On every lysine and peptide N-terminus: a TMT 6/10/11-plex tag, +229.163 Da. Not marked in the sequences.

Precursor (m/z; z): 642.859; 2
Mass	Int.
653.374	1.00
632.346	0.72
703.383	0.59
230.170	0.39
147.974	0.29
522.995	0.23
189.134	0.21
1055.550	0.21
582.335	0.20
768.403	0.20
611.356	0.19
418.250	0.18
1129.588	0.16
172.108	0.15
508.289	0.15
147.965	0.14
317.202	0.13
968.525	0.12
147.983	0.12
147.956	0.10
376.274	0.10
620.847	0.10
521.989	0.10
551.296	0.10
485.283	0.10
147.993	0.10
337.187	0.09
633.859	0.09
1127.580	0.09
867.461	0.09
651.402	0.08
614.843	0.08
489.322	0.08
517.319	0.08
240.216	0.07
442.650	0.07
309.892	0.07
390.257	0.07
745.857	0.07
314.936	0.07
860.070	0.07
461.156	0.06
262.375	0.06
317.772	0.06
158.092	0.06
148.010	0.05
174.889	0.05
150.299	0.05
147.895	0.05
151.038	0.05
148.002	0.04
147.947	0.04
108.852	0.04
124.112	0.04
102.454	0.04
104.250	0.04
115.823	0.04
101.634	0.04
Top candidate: STVDAPPAAGR[Methyl] - 0.90
Theoretical neutral mass: 1283.7037 Da
Cleavages seen: 8 of 10
Order taken from the database: P7-A8, A9-G10
Annotation: {"y1": 189.134, "y5": 485.283, "y6": 582.335, "y7": 653.374, "y8": 768.403, "y9": 867.461, "b1": 317.202, "b2": 418.250, "b3": 517.319, "b4": 632.346, "b5": 703.383, "b8": 968.525, "y1-NH3": 172.108, "a2": 390.257, "a3": 489.322, "parent-H2O 2+": 633.859, "APPA internal": 337.187, "cleaved tag": 230.170}

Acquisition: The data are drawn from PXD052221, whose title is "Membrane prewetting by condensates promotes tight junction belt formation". The sample comes from Canis lupus familiaris. Sample details: strain: MDCK-II. Digestion protease: trypsin. The spectra were recorded on Orbitrap Fusion Lumos.